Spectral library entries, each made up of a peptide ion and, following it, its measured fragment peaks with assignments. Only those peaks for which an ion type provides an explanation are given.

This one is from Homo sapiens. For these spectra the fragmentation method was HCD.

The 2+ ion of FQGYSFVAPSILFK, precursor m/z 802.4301
147.113;120 y(1)+,
259.107;120 b(2)-NH3+,
276.133;883 b(2)+,
294.177;124 y(2)+,
333.155;719 b(3)+,
407.262;180 y(3)+,
411.260;126 int. PSIL,
704.429;999 y(6)+,
775.469;603 y(7)+,
874.544;400 y(8)+,
1108.634;836 y(10)+,
1328.711;743 y(12)+
How sure: almost certain

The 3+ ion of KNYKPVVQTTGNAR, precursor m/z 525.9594
136.076;57 Y immonium,
169.134;166 int. PV-CO,
175.119;147 y(1)+,
197.129;222 int. PV,
226.119;63 b(2)-NH3+,
292.167;37 int. YK,
325.225;35 int. KPV,
365.187;71 y(7)-H2O++,
388.199;45 b(3)-H2O+,
389.183;83 b(3)-NH3+,
406.210;169 b(3)+,
417.219;326 y(4)+,
470.773;38 b(8)-NH3++,
518.270;442 y(5)+,
519.958;61 precursor-H2O+++,
520.279;187 precursor-NH3+++,
521.783;44 y(10)++,
534.302;62 b(4)+,
585.827;47 y(11)++,
586.332;49 y(11)++ isotope,
619.317;999 y(6)+,
715.872;67 y(13)-NH3++,
724.388;54 y(13)++,
729.374;76 y(7)-H2O+,
730.351;232 y(7)-NH3+,
747.376;679 y(7)+,
846.451;240 y(8)+,
1025.546;50 y(10)-NH3+,
1042.572;402 y(10)+
How sure: almost certain